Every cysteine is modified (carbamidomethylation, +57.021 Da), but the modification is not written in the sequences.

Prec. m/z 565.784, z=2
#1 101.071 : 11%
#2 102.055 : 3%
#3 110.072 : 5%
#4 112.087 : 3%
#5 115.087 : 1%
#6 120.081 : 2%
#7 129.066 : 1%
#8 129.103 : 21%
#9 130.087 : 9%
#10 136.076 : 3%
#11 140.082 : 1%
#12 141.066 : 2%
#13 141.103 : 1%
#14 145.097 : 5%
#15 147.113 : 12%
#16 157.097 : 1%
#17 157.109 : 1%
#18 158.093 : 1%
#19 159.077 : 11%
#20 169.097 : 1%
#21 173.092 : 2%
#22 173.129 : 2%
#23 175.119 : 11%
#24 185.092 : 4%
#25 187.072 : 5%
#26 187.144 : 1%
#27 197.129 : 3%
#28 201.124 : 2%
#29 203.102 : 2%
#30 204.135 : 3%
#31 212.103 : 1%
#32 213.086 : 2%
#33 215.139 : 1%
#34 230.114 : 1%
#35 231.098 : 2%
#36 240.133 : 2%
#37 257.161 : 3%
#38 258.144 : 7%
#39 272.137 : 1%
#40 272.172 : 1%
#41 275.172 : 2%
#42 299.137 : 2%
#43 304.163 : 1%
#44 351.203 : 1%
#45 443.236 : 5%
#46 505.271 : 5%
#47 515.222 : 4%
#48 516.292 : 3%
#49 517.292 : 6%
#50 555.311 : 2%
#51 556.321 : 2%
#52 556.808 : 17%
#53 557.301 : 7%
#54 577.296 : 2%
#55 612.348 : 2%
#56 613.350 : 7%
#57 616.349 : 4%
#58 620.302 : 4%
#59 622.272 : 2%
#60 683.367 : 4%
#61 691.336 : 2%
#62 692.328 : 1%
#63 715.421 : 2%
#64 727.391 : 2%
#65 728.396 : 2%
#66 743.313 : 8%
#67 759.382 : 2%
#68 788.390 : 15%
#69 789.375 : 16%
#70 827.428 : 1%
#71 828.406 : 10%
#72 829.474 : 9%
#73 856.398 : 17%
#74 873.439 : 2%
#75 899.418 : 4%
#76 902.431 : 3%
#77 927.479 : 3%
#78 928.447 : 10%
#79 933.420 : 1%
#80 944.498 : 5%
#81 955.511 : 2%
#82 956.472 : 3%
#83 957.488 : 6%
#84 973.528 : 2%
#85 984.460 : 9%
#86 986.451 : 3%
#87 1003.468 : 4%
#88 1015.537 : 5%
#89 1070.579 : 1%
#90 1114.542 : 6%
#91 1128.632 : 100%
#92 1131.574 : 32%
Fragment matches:
  147.113 y1
  275.172 y2
  616.349 y5
  829.474 y7
  944.498 y8
  1015.537 y9
  187.072 b2
  515.222 b5
  743.313 b7
  856.398 b8
  984.460 b9
  129.103 y1-H2O
  130.087 y1-NH3
  257.161 y2-H2O
  258.144 y2-NH3
  927.479 y8-NH3
  159.077 a2
  828.406 a8
  101.071 imm(Q)
  112.087 imm(R-NH3)
Assignment: DADGRPMLQK
Match probability: 0.99
Molecular formula: C46H79N15O16S; Bond coverage: 7 of 9; Species: Trypanosoma brucei; Observed mass: 1129.553 Da

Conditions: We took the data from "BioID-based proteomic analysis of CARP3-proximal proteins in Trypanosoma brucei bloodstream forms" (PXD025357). The sample comes from Trypanosoma brucei. Recorded for this sample: material: cells; time: bloodstream form. Protein digestion was performed with trypsin. Source instrument: Q Exactive. Processing: isotope clusters collapsed and converted to charge 1; other peaks left as measured.